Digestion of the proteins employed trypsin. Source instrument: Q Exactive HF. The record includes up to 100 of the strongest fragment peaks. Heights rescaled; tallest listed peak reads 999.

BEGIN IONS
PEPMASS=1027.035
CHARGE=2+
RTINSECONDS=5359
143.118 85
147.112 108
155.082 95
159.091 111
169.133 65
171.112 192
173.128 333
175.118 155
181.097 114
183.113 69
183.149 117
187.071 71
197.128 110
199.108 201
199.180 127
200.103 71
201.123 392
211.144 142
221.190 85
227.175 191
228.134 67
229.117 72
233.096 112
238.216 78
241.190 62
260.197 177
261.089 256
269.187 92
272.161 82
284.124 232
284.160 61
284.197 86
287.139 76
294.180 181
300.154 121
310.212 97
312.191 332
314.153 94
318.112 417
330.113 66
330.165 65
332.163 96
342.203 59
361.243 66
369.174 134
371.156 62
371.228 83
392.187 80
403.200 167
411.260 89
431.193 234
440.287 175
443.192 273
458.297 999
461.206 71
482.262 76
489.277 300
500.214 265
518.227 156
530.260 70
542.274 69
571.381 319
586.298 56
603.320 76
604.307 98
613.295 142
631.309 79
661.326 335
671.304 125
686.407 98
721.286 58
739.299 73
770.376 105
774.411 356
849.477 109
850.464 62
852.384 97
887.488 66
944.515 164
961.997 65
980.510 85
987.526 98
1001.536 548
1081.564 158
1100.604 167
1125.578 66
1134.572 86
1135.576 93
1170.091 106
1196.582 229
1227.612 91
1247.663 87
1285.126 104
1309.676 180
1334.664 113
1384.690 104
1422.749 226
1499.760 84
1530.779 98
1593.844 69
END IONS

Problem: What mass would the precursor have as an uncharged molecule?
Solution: (m/z − 1.00728) × 2 = 2052.055 Da.

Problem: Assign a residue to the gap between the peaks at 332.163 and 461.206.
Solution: The difference is 129.043, which corresponds to glutamate (E), residue mass 129.043.

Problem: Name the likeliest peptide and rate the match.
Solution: SIMEGILLDTMYDLPTLK
Posterior probability: 0.99

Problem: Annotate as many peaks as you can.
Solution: y4 (458.297); int. MEG (318.112); b2 (201.123); a2 (173.128); int. LPT (312.191); y5 (571.381); b4-H2O (443.192); b5-H2O (500.214); int. IMEG (431.193); y10 (1196.582); y12 (1422.749); int. LPT-H2O (294.180); y11 (1309.676); y2 (260.197); y4-H2O (440.287); y9 (1081.564); b5 (518.227); b6-H2O (613.295); int. EGI (300.154); y7 (849.477); y1 (147.112); y6 (686.407); b3 (332.163); b3-H2O (314.153); int. GIL (284.197); y8 (980.510); b6 (631.309); a6 (603.320); b4 (461.206); b2-H2O (183.113); y3 (361.243); int. LDT (330.165); int. LLD (342.203)

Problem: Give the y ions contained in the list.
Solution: y1, y2, y3, y4, y5, y6, y7, y8, y9, y10, y11 and y12.